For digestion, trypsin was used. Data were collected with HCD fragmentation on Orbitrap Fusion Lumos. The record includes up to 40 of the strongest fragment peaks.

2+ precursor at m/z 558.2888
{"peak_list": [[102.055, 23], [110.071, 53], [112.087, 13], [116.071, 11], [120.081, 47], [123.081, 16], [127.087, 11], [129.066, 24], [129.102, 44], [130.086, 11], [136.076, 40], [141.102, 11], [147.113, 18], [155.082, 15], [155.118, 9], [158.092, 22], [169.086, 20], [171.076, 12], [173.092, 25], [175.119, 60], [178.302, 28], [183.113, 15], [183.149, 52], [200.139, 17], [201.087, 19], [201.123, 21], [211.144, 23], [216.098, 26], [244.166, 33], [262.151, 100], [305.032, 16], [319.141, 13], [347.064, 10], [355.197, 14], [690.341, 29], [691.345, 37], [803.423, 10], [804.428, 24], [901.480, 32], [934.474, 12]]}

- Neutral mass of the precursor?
  1114.563 Da [(m/z − 1.00728) × 2].

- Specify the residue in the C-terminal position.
  Arginine [R].

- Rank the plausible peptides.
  {"TNPLAEIDSR": "almost certain, 99%"}

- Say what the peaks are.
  {"102.055": "immonium E", "112.087": "immonium R-17", "158.092": "y(1)-17", "175.119": "y(1)", "216.098": "b(2)", "262.151": "y(2)", "690.341": "y(6)", "803.423": "y(7)"}

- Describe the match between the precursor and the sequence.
  Calculated m/z: 558.2882; error: +1.1 ppm.